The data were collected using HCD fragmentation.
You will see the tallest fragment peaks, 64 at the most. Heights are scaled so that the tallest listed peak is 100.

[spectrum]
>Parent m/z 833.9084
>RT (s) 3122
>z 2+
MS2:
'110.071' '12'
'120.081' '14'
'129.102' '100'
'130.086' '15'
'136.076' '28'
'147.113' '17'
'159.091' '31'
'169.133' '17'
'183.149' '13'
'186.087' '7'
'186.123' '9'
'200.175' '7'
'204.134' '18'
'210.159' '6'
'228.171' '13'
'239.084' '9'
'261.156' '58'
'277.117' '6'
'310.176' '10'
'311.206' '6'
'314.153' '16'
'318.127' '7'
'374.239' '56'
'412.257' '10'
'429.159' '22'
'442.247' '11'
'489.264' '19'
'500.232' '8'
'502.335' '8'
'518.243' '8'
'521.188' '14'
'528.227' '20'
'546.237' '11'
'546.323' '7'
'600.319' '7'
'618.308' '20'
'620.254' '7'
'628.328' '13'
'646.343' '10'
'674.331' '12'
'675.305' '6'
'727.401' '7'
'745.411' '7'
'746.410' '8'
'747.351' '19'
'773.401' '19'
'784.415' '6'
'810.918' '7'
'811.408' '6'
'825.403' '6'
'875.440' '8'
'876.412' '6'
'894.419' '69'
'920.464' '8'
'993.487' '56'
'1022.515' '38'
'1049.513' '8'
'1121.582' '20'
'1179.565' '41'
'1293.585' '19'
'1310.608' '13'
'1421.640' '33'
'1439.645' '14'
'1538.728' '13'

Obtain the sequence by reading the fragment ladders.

The precursor, m/z 833.9084 with charge state 2+, has neutral mass 1665.802 Da.

y ions in order from the C-terminus, measured from water plus a proton (19.018):
y1 147.113: +128.095 = K
y2 204.134: +57.021 = G
y3 261.156: +57.022 = G
y4 374.239: +113.083 = L/I
y5 489.264: +115.025 = D
y6 618.308: +129.044 = E
y7 747.351: +129.043 = E
y8 894.419: +147.068 = F
y9 993.487: +99.068 = V
y10 1179.565: +186.078 = W
y11 1310.608: +131.043 = M
The gap from the last y ion to the whole peptide (MH+) is 356.20, which corresponds to an unread stretch

For the b series, read from the N-terminus and start from a proton (1.007):
b? 1049.513: +1048.506 = an unread stretch
b? 1293.585: +244.072 = maybe D + E, or M(+15.99) + P; order not shown

Partial sequence: (356.20 Da)MWVFEEDLGGK. Any L could be I.

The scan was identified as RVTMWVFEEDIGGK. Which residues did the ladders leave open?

- RVT: calculated 356.217, observed 356.20
Whole peptide: calculated 1665.818 Da, measured 1665.802.

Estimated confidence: 90%
Peak annotations:
147.113: y1+
204.134: y2+
261.156: y3+
374.239: y4+
489.264: y5+
618.308: y6+
747.351: y7+
894.419: y8+
993.487: y9+
1179.565: y10+
1310.608: y11+
1049.513: b8+
1293.585: b10+
129.102: y1-H2O+
130.086: y1-NH3+
186.123: y2-H2O+
876.412: y8-H2O+
825.403: precursor-NH3++
277.117: internal-FE
318.127: internal-MW
518.243: internal-VTMW
521.188: internal-FEED
120.081: immonium F
159.091: immonium W